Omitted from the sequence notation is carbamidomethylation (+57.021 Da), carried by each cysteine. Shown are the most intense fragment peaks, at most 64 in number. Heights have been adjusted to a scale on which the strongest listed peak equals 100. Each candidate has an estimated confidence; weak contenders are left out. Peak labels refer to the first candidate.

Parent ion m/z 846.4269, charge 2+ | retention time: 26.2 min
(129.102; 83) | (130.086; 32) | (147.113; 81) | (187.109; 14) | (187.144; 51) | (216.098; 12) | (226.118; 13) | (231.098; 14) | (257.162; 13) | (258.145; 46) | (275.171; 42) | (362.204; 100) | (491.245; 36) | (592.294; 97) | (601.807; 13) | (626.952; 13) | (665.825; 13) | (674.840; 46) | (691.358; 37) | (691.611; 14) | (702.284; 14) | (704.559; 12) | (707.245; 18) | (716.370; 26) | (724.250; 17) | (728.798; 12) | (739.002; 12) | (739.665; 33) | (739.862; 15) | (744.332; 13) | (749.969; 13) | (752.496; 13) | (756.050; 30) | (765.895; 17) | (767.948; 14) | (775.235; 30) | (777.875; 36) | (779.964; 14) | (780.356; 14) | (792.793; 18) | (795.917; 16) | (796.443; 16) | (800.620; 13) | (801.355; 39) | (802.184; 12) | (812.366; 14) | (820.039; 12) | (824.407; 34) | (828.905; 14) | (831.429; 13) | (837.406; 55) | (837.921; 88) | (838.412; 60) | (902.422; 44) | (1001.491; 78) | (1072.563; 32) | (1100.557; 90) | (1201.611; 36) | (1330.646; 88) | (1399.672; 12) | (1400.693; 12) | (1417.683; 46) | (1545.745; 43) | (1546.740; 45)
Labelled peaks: 362.204 = y3 | 592.294 = y5 | 1100.557 = b10 | 837.921 = precursor-17^2 | 1330.646 = b12 | 129.102 = y1-18 | 147.113 = y1 | 1001.491 = b9 | 187.144 = a2 | 1417.683 = b13 | 258.145 = y2-17 | 674.840 = y12^2 | 1546.740 = b14 M+1 | 902.422 = b8 | 1545.745 = b14 | 275.171 = y2 | 691.358 = y6 | 1201.611 = b11 | 491.245 = y4 | 130.086 = y1-17 | 1072.563 = a10 | 716.370 = b6 | 231.098 = internal ET | 257.162 = y2-18 | 665.825 = b12^2 | 216.098 = internal SQ | 1399.672 = b13-18
First choice: TIETRDGEVVTESQK (99%)
Mods: none
Formula: C69H118N20O29
Source protein: Peripherin (Prph, A0A2R8W6R6)
Position in protein: 478-492
Observed mass: 1690.839 Da
Order not shown by the fragments: T1-E3, T4-D6, G7-E8

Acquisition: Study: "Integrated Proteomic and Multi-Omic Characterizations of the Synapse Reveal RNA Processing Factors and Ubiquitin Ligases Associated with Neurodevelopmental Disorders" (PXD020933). Species listed for the study: Homo sapiens and Mus musculus. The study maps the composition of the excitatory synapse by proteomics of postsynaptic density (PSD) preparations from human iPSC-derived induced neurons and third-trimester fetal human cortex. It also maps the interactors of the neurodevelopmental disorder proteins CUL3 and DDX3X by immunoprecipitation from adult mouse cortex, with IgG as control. Conditions of this sample: strain: hiPSC-derived induced neurons; material: induced neurons; time: 3 weeks; extract: postsynaptic density fraction. The proteins had been digested by trypsin. MS/MS on Q Exactive, fragmentation by HCD.